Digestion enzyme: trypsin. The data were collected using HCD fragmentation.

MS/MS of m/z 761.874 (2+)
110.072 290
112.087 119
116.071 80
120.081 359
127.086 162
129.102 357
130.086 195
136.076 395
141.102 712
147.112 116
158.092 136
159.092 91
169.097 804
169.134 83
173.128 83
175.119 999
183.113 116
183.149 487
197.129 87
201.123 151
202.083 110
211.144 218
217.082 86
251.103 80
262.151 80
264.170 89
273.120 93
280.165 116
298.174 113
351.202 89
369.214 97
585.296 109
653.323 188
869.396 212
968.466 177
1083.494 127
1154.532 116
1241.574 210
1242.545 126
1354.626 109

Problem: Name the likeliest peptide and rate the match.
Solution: APLSAN(deam)VSESYLDR - almost certain

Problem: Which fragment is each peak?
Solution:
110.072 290 unknown
112.087 119 imm(R-NH3)
116.071 80 unknown
120.081 359 unknown
127.086 162 unknown
129.102 357 unknown
130.086 195 unknown
136.076 395 imm(Y)
141.102 712 a2
147.112 116 unknown
158.092 136 y1-NH3
159.092 91 unknown
169.097 804 b2
169.134 83 unknown
173.128 83 int(LS-CO)
175.119 999 y1
183.113 116 int(LS-H2O)
183.149 487 int(PL-CO)
197.129 87 unknown
201.123 151 int(LS)
202.083 110 unknown
211.144 218 int(PL)
217.082 86 int(SE)
251.103 80 int(SY)
262.151 80 unknown
264.170 89 b3-H2O
273.120 93 y2-NH3
280.165 116 int(PLS-H2O)
298.174 113 int(PLS)
351.202 89 b4-H2O
369.214 97 b4
585.296 109 unknown
653.323 188 y5
869.396 212 y7
968.466 177 y8
1083.494 127 y9
1154.532 116 y10
1241.574 210 y11
1242.545 126 unknown
1354.626 109 unknown